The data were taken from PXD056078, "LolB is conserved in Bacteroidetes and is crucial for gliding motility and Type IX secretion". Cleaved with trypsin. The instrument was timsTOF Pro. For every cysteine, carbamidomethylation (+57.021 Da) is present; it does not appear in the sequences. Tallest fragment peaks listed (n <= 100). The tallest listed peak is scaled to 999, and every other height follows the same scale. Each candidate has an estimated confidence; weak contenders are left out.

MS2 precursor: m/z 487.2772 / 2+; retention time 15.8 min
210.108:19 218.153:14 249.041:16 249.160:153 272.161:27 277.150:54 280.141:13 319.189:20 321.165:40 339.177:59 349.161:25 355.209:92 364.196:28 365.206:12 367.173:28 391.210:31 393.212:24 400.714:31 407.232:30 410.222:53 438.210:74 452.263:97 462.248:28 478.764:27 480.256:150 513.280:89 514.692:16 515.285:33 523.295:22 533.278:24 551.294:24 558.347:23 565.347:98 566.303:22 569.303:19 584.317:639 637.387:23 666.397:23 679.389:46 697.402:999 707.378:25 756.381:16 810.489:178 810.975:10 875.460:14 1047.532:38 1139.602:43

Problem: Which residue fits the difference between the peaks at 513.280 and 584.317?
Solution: Delta = 71.037; match: alanine (A) (residue mass 71.037).

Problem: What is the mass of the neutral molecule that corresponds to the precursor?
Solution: From (m/z − 1.00728) × 2 we get 972.540 Da.

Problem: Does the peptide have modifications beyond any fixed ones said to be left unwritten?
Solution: Negative.

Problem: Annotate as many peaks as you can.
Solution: y2 = 218.153; a2 = 249.160; int IAS = 272.161; b2 = 277.150; int AHA = 280.141; y3 = 355.209; int ASAH = 367.173; precursor-NH3++ = 478.764; y5 = 513.280; y6-H2O = 566.303; y6 = 584.317; y7-H2O = 679.389; y7 = 697.402; y8 = 810.489

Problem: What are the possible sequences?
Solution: YLIASAHAK
P(correct): 99%

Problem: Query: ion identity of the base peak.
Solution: The peak at m/z 697.402 belongs to y7, i.e. the last 7 residues (IASAHAK), charge 1+.

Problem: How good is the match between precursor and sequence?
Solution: Calc. m/z 487.2769, error +0.6 ppm.